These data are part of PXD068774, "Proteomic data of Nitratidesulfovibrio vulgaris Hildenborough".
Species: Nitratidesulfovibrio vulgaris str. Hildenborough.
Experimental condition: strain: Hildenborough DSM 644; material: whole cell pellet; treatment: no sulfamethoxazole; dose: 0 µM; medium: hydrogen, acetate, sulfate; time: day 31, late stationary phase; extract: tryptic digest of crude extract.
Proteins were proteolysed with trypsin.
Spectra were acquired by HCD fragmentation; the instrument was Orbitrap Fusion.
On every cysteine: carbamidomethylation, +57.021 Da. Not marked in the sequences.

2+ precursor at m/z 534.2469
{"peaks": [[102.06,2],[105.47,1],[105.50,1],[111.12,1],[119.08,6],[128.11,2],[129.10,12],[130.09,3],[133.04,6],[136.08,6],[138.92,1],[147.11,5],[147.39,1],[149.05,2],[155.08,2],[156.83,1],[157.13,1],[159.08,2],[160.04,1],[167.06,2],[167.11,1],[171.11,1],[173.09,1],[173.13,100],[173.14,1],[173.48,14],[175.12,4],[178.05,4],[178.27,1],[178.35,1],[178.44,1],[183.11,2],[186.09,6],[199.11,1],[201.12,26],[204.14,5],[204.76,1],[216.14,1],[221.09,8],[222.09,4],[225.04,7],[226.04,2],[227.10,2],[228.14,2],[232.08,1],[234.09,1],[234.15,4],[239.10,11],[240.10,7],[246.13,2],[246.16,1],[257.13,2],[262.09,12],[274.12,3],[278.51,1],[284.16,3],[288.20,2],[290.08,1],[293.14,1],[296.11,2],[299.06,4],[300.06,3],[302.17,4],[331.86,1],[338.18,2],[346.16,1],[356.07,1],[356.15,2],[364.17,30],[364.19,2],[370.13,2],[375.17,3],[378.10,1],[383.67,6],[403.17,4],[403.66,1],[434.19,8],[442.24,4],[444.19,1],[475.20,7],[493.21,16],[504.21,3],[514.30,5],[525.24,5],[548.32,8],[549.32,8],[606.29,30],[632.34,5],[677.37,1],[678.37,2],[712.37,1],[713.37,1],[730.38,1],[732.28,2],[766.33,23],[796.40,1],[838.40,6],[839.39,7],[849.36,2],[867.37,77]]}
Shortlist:
1. SITCLECGK: 0.99
Modified residues: only the fixed ones
Calculated mass: 1066.4787 Da
Precursor error: +0.5 ppm
Share of listed intensity explained: 67%
Protein match: Transcriptional regulator, putative (DVU_3080, Q726M6)
Precursor neutral mass: 1066.479 Da
Explained peaks: immonium E = 102.06 | y1-H2O = 129.10 | y1-NH3 = 130.09 | immonium C(cam) = 133.04 | y1 = 147.11 | a2 = 173.13 | b2-H2O = 183.11 | b2 = 201.12 | y2 = 204.14 | int(TC-CO) = 234.09 | int(CL-CO) = 246.13 | int(TC) = 262.09 | int(CL) = 274.12 | b3-H2O = 284.16 | int(EC) = 290.08 | b3 = 302.17 | y3-H2O = 346.16 | y3 = 364.17 | int(ITC) = 375.17 | y6++ = 383.67 | int(CLE) = 403.17 | y7++ = 434.19 | b4-H2O = 444.19 | y4-H2O = 475.20 | y4 = 493.21 | int(TCLE) = 504.21 | precursor-H2O++ = 525.24 | y5 = 606.29 | y6 = 766.33 | y7-H2O = 849.36 | y7 = 867.37